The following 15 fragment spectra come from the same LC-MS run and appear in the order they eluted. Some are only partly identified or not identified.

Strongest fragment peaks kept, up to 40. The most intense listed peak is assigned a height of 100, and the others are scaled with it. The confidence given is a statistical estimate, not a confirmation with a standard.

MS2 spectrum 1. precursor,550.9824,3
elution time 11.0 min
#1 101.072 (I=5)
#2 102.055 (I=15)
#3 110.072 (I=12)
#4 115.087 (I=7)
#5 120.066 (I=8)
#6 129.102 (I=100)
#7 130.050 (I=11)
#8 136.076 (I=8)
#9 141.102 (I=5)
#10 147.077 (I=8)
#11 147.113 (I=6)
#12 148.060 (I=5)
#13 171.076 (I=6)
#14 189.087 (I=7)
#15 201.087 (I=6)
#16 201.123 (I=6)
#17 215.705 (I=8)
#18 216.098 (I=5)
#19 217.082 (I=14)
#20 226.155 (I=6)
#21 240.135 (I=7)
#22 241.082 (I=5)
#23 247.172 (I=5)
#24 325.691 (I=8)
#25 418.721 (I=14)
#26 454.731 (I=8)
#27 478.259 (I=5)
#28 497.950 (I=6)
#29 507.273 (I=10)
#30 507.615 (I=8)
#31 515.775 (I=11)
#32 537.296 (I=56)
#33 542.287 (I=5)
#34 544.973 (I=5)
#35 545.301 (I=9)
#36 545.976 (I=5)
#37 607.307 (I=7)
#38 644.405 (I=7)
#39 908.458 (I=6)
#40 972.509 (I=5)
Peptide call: KRHVEEEVKAKNAL (tentative)
What each peak is: [(102.055, "imm(E)"), (110.072, "imm(H)"), (545.301, "prec-NH3³⁺"), (325.691, "b5²⁺"), (454.731, "b7²⁺"), (644.405, "y6"), (908.458, "b7"), (544.973, "prec-H2O³⁺")]

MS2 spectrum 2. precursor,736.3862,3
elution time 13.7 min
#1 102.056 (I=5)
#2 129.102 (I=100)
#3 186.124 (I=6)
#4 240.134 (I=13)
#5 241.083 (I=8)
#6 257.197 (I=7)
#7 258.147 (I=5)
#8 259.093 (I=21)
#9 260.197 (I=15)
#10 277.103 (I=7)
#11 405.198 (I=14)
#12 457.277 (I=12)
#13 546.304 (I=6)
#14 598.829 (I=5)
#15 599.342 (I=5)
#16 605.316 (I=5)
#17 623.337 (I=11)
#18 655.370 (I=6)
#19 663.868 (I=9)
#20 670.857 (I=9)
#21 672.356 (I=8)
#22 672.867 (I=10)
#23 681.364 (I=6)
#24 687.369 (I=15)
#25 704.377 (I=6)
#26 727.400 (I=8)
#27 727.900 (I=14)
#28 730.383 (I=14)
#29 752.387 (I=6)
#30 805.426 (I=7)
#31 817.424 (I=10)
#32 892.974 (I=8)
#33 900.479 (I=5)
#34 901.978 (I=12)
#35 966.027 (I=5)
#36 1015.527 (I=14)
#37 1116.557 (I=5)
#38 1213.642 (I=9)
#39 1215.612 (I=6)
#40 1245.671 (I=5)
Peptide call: KEGGKATVETDTGKTVTVKEE (fairly confident)
Modifications: none
Formula: C92H159N25O37
Calculated mass: 2206.1329 Da
What each peak is: [(259.093, "y2-H2O"), (730.383, "prec-H2O³⁺"), (405.198, "y3"), (240.134, "b2-H2O"), (901.978, "b18²⁺"), (892.974, "b18-H2O²⁺"), (805.426, "y7"), (277.103, "y2"), (546.304, "y10²⁺"), (752.387, "b15²⁺"), (704.377, "y6"), (102.056, "imm(E)"), (1116.557, "b11"), (900.479, "b9"), (258.147, "b2"), (605.316, "y5"), (966.027, "b19²⁺")]

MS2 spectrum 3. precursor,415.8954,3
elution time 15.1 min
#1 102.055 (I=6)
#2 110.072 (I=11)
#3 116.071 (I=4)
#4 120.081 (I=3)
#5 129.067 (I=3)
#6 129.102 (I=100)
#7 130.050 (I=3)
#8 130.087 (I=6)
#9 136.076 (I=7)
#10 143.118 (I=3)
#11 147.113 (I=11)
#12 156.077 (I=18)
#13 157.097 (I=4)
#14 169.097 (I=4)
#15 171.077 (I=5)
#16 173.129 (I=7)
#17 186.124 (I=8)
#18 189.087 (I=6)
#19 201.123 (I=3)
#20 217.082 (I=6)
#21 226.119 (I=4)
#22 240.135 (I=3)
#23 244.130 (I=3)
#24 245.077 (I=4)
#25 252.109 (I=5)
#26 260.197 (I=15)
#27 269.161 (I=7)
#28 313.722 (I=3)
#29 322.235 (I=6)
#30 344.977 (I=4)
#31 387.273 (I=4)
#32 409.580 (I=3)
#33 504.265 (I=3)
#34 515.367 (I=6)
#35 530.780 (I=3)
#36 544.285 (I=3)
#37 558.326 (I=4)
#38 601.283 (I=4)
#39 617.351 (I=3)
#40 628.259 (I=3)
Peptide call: GKADKEIEDLK (confident)
Modifications: none
Formula: C53H92N14O20
Calculated mass: 1244.6612 Da
From protein: Troponin I (B9VJM2)
Location: 83-93
What each peak is: [(129.102, "y1-H2O"), (260.197, "y2"), (147.113, "y1"), (186.124, "b2"), (130.087, "y1-NH3"), (102.055, "imm(E)"), (169.097, "b2-NH3"), (240.135, "b3-NH3"), (504.265, "y4"), (530.780, "y9²⁺"), (617.351, "y5"), (120.081, "b3-H2O²⁺")]

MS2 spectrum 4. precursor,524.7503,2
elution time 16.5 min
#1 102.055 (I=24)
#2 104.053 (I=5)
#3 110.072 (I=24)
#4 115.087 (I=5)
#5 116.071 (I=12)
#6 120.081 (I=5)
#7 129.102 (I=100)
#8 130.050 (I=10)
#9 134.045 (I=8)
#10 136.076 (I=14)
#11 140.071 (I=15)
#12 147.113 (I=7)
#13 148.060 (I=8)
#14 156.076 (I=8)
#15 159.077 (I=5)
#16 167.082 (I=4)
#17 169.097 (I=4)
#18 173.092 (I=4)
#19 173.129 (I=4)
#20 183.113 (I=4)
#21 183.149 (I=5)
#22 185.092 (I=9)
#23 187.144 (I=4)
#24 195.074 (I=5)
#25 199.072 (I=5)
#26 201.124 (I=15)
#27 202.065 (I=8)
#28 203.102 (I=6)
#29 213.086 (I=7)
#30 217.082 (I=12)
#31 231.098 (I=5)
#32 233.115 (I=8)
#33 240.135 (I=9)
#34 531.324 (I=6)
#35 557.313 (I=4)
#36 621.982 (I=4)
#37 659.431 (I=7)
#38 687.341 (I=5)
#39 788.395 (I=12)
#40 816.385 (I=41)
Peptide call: ADRLGSSEVD (fairly confident)
Modifications: none
Formula: C41H69N13O19
Calculated mass: 1047.4833 Da
From protein: creatine kinase (C7ASM1)
Location: 339-348
What each peak is: [(816.385, "b8"), (102.055, "imm(E)"), (788.395, "a8"), (233.115, "y2"), (134.045, "y1"), (687.341, "b7"), (159.077, "a2")]

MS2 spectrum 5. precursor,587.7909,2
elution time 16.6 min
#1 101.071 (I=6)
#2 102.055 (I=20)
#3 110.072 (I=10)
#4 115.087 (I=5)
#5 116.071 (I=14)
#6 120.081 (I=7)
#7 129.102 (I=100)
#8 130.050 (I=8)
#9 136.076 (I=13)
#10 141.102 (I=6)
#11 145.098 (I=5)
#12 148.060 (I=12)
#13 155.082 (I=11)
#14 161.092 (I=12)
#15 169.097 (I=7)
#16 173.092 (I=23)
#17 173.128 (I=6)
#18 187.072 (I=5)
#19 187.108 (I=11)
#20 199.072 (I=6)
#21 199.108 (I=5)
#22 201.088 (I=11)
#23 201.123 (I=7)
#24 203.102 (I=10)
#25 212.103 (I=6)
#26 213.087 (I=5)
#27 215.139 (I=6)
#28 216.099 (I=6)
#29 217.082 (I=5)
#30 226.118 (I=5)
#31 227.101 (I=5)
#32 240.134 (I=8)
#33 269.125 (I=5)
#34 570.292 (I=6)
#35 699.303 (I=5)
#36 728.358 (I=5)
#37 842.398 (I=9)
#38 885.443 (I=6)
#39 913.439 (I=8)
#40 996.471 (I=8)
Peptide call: ERLEEAGGATAA (fairly confident)
Modifications: none
Formula: C47H79N15O20
Calculated mass: 1173.5626 Da
What each peak is: [(102.055, "a1"), (161.092, "y2"), (842.398, "b8"), (913.439, "b9"), (996.471, "b10-H2O"), (885.443, "a9"), (728.358, "b6"), (269.125, "b2-NH3")]

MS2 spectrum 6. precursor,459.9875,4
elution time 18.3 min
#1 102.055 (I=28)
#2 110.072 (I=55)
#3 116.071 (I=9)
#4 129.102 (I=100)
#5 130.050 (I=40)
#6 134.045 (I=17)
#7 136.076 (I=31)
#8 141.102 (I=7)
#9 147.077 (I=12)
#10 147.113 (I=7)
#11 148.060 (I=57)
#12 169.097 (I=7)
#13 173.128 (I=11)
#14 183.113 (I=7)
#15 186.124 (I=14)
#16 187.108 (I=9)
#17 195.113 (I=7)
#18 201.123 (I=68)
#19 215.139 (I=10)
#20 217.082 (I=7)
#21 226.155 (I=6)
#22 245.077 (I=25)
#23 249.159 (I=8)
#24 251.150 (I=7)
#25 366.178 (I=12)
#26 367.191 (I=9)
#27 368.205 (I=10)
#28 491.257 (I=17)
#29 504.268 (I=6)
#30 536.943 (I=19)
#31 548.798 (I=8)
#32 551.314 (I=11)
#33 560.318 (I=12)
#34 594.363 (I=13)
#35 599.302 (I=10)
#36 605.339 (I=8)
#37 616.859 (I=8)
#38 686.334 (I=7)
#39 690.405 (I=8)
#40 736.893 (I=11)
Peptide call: DIHPRNPPKYDKIED (fairly confident)
Modifications: none
Formula: C81H125N23O26
Calculated mass: 1835.9166 Da
What each peak is: [(201.123, "a2"), (110.072, "imm(H)"), (136.076, "imm(Y)"), (102.055, "imm(E)"), (245.077, "y2-H2O"), (536.943, "y13³⁺"), (491.257, "y12³⁺"), (134.045, "y1"), (366.178, "b3"), (368.205, "internal PRN"), (367.191, "b6²⁺"), (690.405, "internal PRNPPK"), (504.268, "y4")]

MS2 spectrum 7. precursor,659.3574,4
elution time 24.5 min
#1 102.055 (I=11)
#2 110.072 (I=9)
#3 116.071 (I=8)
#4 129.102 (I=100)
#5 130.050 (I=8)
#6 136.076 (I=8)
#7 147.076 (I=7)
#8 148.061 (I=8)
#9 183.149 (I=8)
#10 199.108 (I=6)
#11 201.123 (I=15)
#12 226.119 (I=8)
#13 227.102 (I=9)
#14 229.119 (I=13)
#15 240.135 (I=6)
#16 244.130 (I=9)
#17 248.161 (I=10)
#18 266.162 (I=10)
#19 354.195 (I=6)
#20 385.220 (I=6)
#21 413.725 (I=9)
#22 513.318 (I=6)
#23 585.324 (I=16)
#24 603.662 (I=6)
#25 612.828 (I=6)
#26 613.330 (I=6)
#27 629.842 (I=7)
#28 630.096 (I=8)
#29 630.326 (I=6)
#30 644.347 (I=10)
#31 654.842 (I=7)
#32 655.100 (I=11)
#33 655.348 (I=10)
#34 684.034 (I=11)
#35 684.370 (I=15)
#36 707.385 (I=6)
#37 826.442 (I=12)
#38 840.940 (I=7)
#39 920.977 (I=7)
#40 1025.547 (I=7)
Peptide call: KDLLDPIISDRHGGYKPTDKHKT (fairly confident)
Modifications: none
Formula: C116H188N34O36
Calculated mass: 2633.3925 Da
From protein: creatine kinase (C7ASM1)
Location: 86-108
What each peak is: [(585.324, "b5"), (684.370, "y18³⁺ M+1"), (826.442, "y7"), (655.100, "prec-NH3⁴⁺"), (684.034, "y18³⁺"), (102.055, "y1-H2O"), (248.161, "y2"), (655.348, "prec-NH3⁴⁺ M+1"), (227.102, "b2-NH3"), (110.072, "imm(H)"), (413.725, "y7²⁺"), (244.130, "b2"), (136.076, "imm(Y)"), (226.119, "b2-H2O"), (116.071, "y2-NH3²⁺"), (1025.547, "y18²⁺"), (840.940, "b15²⁺"), (385.220, "y3"), (603.662, "b16³⁺"), (513.318, "y4"), (707.385, "internal PTDKHK")]

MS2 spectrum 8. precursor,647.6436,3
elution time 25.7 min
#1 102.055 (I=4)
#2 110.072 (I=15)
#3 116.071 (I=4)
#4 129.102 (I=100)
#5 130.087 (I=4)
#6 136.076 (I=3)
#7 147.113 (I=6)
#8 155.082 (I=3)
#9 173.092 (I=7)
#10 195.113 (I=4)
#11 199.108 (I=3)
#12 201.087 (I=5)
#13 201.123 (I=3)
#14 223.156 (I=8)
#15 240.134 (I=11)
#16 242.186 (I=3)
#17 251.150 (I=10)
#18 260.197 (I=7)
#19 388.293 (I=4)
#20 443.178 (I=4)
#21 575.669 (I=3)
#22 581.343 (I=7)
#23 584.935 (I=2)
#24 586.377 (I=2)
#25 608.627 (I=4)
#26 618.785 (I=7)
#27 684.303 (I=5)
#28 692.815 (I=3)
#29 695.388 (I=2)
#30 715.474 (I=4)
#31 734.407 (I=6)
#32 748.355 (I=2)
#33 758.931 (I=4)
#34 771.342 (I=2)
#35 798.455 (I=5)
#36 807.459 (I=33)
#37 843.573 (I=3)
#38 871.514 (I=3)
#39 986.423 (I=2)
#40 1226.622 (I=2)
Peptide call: HLDDAVRGQEDMKEQVA (fairly confident)
Modifications: none
Formula: C79H129N25O30S
Calculated mass: 1939.9058 Da
What each peak is: [(110.072, "imm(H)"), (251.150, "b2"), (223.156, "a2"), (618.785, "b11²⁺"), (684.303, "b12²⁺"), (102.055, "imm(E)"), (748.355, "b13²⁺")]

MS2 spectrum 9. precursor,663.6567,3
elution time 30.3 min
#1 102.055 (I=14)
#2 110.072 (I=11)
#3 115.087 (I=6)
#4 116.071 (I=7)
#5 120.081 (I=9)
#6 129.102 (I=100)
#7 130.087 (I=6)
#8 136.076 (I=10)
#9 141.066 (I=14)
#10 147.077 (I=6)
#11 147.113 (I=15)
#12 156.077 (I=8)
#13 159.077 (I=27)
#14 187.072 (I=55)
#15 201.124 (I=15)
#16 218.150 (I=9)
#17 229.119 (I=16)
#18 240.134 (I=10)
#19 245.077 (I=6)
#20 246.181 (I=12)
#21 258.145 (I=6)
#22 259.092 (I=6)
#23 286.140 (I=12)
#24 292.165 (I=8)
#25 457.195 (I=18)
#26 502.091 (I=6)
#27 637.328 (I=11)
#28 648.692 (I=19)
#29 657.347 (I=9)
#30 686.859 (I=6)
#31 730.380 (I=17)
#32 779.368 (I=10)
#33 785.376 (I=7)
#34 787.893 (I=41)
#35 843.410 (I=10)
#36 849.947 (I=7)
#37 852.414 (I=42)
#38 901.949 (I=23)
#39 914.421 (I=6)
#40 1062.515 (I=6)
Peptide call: GEVEDSVQEARNAEEKAK (fairly confident)
Modifications: none
Formula: C80H133N25O34
Calculated mass: 1987.9447 Da
What each peak is: [(129.102, "y1-H2O"), (187.072, "b2"), (852.414, "y15²⁺"), (787.893, "y14²⁺"), (159.077, "a2"), (901.949, "y16²⁺"), (730.380, "y13²⁺"), (229.119, "internal EV"), (201.124, "y2-NH3"), (147.113, "y1"), (102.055, "imm(E)"), (286.140, "b3"), (637.328, "y11²⁺"), (843.410, "y15-H2O²⁺"), (218.150, "y2"), (245.077, "internal ED"), (686.859, "y12²⁺"), (130.087, "y1-NH3"), (258.145, "a3"), (259.092, "internal EE")]

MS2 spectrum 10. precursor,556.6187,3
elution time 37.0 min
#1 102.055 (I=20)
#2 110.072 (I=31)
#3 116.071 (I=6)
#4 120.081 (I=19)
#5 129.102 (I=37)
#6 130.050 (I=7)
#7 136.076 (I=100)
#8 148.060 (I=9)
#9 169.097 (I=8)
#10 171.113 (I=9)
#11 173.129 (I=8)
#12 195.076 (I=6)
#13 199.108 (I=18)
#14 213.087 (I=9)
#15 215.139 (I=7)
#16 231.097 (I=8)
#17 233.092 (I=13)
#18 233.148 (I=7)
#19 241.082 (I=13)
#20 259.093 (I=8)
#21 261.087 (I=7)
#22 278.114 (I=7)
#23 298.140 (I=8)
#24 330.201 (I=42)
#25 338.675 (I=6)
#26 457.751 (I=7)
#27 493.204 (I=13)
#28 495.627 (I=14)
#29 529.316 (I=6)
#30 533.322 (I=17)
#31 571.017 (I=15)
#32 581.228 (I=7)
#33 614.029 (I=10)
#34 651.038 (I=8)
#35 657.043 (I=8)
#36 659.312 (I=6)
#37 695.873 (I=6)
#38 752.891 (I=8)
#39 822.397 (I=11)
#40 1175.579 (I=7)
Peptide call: YNELRVAPEEHPTL (fairly confident)
Modifications: none
Formula: C74H114N20O24
Calculated mass: 1666.8315 Da
From protein: Skeletal muscle alpha-actin (Q6TKP3)
Location: 93-106
What each peak is: [(136.076, "imm(Y)"), (330.201, "y3"), (110.072, "imm(H)"), (102.055, "imm(E)"), (199.108, "internal PT"), (493.204, "internal PEEH"), (241.082, "internal EE-H2O"), (822.397, "y7"), (171.113, "internal VA"), (169.097, "internal AP"), (752.891, "y13²⁺"), (259.093, "internal EE"), (298.140, "internal APE"), (231.097, "internal EE-CO"), (233.148, "y2"), (215.139, "y2-H2O"), (261.087, "b2-NH3"), (278.114, "b2"), (659.312, "b5-NH3"), (695.873, "y12²⁺"), (338.675, "b5²⁺")]

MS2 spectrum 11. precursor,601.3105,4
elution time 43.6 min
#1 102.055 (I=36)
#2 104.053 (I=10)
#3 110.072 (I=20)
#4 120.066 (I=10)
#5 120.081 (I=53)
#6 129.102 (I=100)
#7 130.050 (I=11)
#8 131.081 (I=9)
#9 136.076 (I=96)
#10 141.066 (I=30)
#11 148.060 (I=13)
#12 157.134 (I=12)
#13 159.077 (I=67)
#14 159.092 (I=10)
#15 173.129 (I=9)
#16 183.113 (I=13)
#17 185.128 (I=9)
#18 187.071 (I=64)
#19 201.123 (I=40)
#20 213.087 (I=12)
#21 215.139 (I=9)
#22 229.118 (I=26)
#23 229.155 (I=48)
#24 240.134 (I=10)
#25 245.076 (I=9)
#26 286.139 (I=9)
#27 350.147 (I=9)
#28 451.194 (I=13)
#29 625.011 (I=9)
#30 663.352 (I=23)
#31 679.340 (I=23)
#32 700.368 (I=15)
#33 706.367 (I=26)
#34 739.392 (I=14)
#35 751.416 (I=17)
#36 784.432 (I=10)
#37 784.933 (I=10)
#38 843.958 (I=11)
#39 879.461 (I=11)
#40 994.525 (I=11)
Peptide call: GEVEDSVQEARNAEEKAKKAIT (fairly confident)
Modifications: none
Formula: C99H168N30O39
Calculated mass: 2401.2085 Da
What each peak is: [(159.077, "a2"), (187.071, "b2"), (102.055, "y1-H2O"), (706.367, "y19³⁺"), (663.352, "y18³⁺"), (739.392, "y20³⁺"), (843.958, "y15²⁺"), (994.525, "y18²⁺"), (120.066, "y1"), (625.011, "y17³⁺"), (286.139, "b3"), (215.139, "y2-H2O")]

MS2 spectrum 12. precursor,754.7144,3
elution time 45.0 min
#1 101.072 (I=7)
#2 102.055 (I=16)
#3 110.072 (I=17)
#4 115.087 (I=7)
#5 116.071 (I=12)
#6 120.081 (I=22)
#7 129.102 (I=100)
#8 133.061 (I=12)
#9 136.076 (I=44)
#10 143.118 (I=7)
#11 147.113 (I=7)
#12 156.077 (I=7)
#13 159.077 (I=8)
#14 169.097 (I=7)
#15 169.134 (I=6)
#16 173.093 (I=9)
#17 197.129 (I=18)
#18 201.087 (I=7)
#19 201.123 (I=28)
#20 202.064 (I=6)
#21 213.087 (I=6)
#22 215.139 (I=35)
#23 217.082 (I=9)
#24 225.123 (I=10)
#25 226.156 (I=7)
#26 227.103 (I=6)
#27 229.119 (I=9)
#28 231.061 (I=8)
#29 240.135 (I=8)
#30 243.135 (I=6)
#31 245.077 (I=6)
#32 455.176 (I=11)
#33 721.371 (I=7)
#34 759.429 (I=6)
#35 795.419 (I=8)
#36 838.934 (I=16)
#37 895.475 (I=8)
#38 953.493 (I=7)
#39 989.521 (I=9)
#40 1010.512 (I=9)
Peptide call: EIDDLSSNMEAVAKAKGNLEK (fairly confident)
Modifications: none
Formula: C94H160N26O36S
Calculated mass: 2261.1209 Da
What each peak is: [(129.102, "y1-H2O"), (215.139, "a2"), (838.934, "y16²⁺"), (102.055, "a1"), (455.176, "b4-H2O"), (225.123, "b2-H2O"), (1010.512, "y19²⁺"), (895.475, "y17²⁺"), (795.419, "y15²⁺"), (147.113, "y1"), (759.429, "y7"), (243.135, "b2")]

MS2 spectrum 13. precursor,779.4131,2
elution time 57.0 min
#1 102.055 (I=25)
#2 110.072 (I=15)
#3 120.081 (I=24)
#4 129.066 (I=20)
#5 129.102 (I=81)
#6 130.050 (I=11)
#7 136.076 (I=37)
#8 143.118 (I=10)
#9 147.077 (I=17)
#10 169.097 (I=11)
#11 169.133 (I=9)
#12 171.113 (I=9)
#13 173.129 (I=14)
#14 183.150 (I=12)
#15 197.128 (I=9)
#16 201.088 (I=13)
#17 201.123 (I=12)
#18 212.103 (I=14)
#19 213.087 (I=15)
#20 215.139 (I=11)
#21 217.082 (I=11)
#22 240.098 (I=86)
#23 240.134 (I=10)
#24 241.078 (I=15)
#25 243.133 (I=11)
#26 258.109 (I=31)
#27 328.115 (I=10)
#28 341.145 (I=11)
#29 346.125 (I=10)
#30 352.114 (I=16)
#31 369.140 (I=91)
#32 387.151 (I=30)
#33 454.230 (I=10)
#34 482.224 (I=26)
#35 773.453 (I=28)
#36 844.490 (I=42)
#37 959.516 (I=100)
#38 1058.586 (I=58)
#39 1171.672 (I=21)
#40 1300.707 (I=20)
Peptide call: EQELVDASERVGLL (fairly confident)
Modifications: none
Formula: C66H112N18O25
Calculated mass: 1556.8046 Da
What each peak is: [(959.516, "y9"), (369.140, "b3-H2O"), (240.098, "b2-H2O"), (1058.586, "y10"), (844.490, "y8"), (258.109, "b2"), (387.151, "b3"), (773.453, "y7"), (482.224, "b4-H2O"), (102.055, "a1"), (1171.672, "y11"), (1300.707, "y12"), (217.082, "internal SE"), (215.139, "internal EL-CO"), (243.133, "internal EL"), (143.118, "internal GL-CO"), (171.113, "internal GL")]

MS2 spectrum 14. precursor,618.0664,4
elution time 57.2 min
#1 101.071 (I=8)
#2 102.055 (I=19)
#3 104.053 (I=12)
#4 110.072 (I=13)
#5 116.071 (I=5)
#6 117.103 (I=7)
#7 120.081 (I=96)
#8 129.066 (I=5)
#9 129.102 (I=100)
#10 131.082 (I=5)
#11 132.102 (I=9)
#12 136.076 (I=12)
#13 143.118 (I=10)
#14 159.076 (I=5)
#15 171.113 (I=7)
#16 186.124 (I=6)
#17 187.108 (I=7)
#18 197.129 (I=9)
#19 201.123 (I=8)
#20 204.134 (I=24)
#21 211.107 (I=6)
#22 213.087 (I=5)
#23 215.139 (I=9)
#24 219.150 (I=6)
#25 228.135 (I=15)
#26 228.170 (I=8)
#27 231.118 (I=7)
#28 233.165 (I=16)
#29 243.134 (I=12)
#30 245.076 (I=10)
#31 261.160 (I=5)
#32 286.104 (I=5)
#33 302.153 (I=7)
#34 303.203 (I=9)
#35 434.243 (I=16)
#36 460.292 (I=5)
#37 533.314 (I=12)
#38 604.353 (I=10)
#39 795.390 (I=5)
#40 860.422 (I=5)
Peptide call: FLKAGDSDGDGKIGIDEFAVMVKG (fairly confident)
Modifications: none
Formula: C109H173N27O36S
Calculated mass: 2468.2257 Da
What each peak is: [(120.081, "imm(F)"), (204.134, "y2"), (102.055, "imm(E)"), (233.165, "a2"), (434.243, "y4"), (533.314, "y5"), (104.053, "imm(M)"), (604.353, "y6"), (245.076, "internal DE"), (143.118, "internal IG-CO"), (303.203, "y3"), (228.170, "internal VK"), (101.071, "internal AG-CO"), (302.153, "internal AVM"), (171.113, "internal IG"), (231.118, "internal VM"), (187.108, "y2-NH3"), (186.124, "b3-H2O²⁺"), (261.160, "b2"), (129.066, "internal AG"), (795.390, "b16²⁺"), (460.292, "b4")]

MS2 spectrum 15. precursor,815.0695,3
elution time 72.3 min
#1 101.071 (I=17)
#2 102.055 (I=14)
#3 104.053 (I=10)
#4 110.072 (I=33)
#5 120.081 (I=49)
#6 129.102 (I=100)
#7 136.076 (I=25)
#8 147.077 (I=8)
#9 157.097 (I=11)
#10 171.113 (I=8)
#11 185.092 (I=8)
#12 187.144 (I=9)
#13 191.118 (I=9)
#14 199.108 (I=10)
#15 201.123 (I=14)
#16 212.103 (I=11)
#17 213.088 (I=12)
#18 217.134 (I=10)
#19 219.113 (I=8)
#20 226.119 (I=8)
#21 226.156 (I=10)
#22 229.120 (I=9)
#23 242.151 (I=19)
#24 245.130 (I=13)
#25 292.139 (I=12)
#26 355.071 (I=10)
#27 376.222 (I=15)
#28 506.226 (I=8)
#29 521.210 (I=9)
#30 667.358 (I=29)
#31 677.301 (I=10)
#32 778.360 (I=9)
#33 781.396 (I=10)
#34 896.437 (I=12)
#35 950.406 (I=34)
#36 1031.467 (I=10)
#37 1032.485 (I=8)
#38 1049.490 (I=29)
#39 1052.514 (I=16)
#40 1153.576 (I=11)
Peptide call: TPSGYTLDDVIQTGVDNPGHPFI (fairly confident)
Modifications: none
Formula: C109H163N27O37
Calculated mass: 2442.1703 Da
From protein: creatine kinase (C7ASM1)
Location: 47-69
What each peak is: [(129.102, "internal GV-CO"), (120.081, "imm(F)"), (950.406, "b9"), (110.072, "imm(H)"), (667.358, "y6"), (1049.490, "b10"), (136.076, "imm(Y)"), (242.151, "internal IQ"), (101.071, "imm(Q)"), (1052.514, "y10"), (376.222, "y3"), (201.123, "internal LD-CO"), (245.130, "internal PF"), (292.139, "internal PGH"), (896.437, "y8"), (1153.576, "y11"), (212.103, "internal NP"), (157.097, "internal GV"), (1031.467, "b10-H2O"), (217.134, "internal PF-CO"), (781.396, "y7"), (199.108, "b2"), (229.120, "internal LD"), (506.226, "b5"), (185.092, "internal PS"), (171.113, "a2")]

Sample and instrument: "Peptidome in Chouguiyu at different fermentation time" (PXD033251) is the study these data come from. The sample was taken from Siniperca chuatsi. Experimental condition: material: fermented fish (Chouguiyu); treatment: spontaneous fermentation; time: 8 days fermentation; extract: peptide extract (0.01 M HCl, ethanol deproteinised). There was no protease digestion in this experiment. Acquisition: HCD on Q Exactive HF.